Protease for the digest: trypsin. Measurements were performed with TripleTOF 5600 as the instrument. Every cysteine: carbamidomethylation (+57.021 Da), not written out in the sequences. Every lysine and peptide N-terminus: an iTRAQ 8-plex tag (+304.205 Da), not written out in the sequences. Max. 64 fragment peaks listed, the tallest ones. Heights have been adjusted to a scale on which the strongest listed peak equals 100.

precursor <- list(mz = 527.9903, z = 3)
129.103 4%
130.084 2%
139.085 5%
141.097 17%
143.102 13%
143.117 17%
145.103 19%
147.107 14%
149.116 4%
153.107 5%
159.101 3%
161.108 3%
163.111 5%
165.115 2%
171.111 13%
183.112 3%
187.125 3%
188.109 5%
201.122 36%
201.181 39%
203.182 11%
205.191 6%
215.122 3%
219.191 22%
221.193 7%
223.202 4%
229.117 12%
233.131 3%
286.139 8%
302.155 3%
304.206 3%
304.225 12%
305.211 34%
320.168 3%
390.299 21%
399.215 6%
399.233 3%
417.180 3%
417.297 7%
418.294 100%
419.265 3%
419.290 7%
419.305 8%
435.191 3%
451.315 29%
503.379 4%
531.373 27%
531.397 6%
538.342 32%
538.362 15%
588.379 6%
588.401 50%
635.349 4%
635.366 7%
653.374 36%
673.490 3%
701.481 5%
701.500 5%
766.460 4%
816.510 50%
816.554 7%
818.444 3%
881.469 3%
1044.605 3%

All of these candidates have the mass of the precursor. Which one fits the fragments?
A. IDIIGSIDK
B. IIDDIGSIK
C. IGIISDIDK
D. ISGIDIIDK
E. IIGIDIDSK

Best fit: E
Totals of matched b and y ions: 4 for A, 3 for B, 4 for C, 2 for D and 10 for E.

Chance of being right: 99%
Peaks accounted for: y1 = 451.315 | y2 = 538.342 | y3 = 653.374 | y4 = 766.460 | y5 = 881.469 | b1 = 418.294 | b2 = 531.373 | b3 = 588.401 | b4 = 701.481 | b5 = 816.510 | b7 = 1044.605 | y3-H2O = 635.366 | a1 = 390.299 | a2 = 503.379 | a4 = 673.490 | internal-IG-CO = 143.117 | internal-IG = 171.111 | internal-ID-CO = 201.122 | internal-ID = 229.117 | internal-GID = 286.139 | intact tag = 305.211